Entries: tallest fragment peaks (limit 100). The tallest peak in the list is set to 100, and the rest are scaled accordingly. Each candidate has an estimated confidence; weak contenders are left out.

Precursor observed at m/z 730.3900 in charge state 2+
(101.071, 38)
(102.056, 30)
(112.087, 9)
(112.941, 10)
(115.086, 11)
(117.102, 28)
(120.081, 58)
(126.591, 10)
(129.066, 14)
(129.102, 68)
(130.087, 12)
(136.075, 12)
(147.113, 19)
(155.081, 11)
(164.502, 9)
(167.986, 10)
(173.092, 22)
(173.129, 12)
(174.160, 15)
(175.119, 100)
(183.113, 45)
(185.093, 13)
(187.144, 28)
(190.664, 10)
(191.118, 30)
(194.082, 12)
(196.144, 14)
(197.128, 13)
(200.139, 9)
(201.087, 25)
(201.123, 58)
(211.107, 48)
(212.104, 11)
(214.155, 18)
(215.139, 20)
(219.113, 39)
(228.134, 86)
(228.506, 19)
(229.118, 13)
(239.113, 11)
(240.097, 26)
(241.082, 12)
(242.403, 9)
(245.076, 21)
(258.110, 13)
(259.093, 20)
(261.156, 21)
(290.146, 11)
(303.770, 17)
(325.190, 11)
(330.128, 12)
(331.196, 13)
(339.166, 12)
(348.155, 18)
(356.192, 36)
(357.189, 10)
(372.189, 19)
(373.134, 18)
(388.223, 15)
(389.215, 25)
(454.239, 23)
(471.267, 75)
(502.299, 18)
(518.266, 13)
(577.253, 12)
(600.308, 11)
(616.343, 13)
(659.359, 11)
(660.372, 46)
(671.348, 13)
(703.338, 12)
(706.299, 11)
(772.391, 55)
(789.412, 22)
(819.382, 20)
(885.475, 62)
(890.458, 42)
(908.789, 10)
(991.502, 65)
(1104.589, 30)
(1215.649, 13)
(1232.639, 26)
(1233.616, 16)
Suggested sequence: VQQLTTESALVDR
Conf.: 99%
Other candidates: -
Mods: none | Chemical formula: C61H106N18O23 | Monoisotopic mass: 1458.7678 Da | Species: Drosophila melanogaster | Order not fixed by the main ion series: V1-Q2, S8-A9
Peaks accounted for:
- y1+ +R, 175.119
- y2+ +D, 290.146
- y3+ +V, 389.215
- y4+ +L, 502.299
- y6+ +SA, 660.372
- y7+ +E, 789.412
- y8+ +T, 890.458
- y9+ +T, 991.502
- y10+ +L, 1104.589
- y11+ +Q, 1232.639
- b2+ +VQ, 228.134
- b3+ +Q, 356.192
- y3-NH3+, 372.189
- y7-NH3+, 772.391
- b2-NH3+, 211.107
- b3-NH3+, 339.166
- a2+, 200.139
- imm Q, 101.071
- imm E, 102.056
- imm R-NH3, 112.087
Probable second peptide in the scan: FAEEVITAEPAQR (2+, m/z 730.87): b2+ 219.113, b3+ 348.155, y4+ 471.267, y5+ 600.308, y6+ 671.348, y8+ 885.475

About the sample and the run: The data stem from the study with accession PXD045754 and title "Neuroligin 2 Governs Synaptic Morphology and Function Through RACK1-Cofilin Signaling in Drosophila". Source species: Drosophila melanogaster. Conditions of this sample: extract: affinity pull-down. enzyme=trypsin. Run on Q Exactive, fragmented with HCD.